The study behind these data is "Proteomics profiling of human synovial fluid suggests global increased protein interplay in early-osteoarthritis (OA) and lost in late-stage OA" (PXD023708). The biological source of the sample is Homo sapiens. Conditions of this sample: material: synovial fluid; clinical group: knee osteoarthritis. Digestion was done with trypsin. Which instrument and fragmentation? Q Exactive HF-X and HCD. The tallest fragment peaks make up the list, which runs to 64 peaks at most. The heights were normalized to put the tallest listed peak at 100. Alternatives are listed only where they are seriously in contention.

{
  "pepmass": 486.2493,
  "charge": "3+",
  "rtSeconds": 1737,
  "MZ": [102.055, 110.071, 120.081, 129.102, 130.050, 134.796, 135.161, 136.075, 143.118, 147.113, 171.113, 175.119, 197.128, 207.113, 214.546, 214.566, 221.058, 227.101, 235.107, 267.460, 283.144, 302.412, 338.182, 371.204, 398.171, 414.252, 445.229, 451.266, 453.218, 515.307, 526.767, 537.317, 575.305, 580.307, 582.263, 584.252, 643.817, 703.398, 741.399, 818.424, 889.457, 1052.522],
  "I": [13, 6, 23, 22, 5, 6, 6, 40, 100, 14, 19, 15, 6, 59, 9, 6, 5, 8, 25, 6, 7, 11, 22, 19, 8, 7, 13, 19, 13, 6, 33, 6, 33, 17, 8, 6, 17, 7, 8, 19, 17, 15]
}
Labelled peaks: 143.118 = a2, 207.113 = int SF-CO, 136.075 = Imm-Y, 526.767 = y9 2+, 575.305 = y5, 235.107 = int SF, 120.081 = Imm-F, 129.102 = y1-H2O, 818.424 = y7, 171.113 = b2, 643.817 = y11 2+, 889.457 = y8, 1052.522 = y9, 147.113 = y1, 102.055 = Imm-E, 445.229 = y8 2+, 398.171 = int SFY, 227.101 = int PE, 703.398 = y6
Best match: GLSFYADKPETTK (near certain, 99%)
Mods: none | Chemical formula: C66H101N15O22 | Theoretical neutral mass: 1455.7246 Da | Bonds covered: 7 of 12 | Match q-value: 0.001 | From protein: Alpha-1-acid glycoprotein 2 (ORM2, P19652) | Residues: 141-153 | Precursor neutral mass: 1455.726 Da | Peptide ends: one end was not made by the enzyme | Order not shown by the fragments: G1-L2, S3-F4, P9-T12